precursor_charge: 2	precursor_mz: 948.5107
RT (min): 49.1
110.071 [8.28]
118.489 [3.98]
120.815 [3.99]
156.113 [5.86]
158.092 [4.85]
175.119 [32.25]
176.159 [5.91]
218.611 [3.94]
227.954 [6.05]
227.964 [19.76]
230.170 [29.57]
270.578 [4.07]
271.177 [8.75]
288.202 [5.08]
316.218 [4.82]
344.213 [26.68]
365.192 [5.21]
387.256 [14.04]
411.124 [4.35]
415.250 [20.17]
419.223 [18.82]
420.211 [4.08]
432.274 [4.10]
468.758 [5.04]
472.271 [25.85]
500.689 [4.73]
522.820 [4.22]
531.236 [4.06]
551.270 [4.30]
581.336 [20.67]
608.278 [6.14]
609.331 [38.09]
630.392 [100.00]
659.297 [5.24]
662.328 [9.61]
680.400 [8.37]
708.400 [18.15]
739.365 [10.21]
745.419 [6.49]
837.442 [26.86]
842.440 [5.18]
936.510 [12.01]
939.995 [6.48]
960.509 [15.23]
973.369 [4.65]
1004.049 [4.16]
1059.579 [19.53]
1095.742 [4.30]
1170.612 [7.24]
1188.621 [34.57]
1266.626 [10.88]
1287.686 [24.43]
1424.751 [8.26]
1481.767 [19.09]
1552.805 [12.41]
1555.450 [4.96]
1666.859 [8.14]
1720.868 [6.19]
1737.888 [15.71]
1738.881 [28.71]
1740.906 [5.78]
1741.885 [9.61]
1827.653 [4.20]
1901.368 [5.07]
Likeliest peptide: [TMT6plex]-NAGHVEVTNDGATILR
Posterior probability: 99%
Competing matches: -
Modified residues: a TMT 6/10/11-plex tag on the N-terminus
Elemental formula: C77[13C]4H135N24[15N]O27
Monoisotopic mass: 1895.0064 Da
Error: +0.2 ppm
Explained intensity: 73%
Fragment annotation: 110.071 (imm. H), 158.092 (y1-NH3), 175.119 (y1), 230.170 (tag ion), 271.177 (y2-NH3), 288.202 (y2), 316.218 (a1), 344.213 (b1), 365.192 (internal AGHV), 387.256 (a2), 415.250 (b2), 472.271 (b3), 581.336 (a4), 609.331 (b4), 630.392 (y6), 662.328 (b11²⁺), 680.400 (a5), 708.400 (b5), 739.365 (b13-H2O²⁺), 745.419 (y7), 837.442 (b6), 842.440 (y8-NH3), 936.510 (b7), 939.995 (prec-NH3²⁺), 960.509 (y9), 1059.579 (y10), 1170.612 (y11-H2O), 1188.621 (y11), 1266.626 (b10), 1287.686 (y12), 1424.751 (y13), 1481.767 (y14), 1552.805 (y15)

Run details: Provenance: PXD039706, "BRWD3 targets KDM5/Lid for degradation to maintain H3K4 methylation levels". Sample species: Drosophila melanogaster. Enzyme: trypsin. Setup: Orbitrap Fusion, HCD.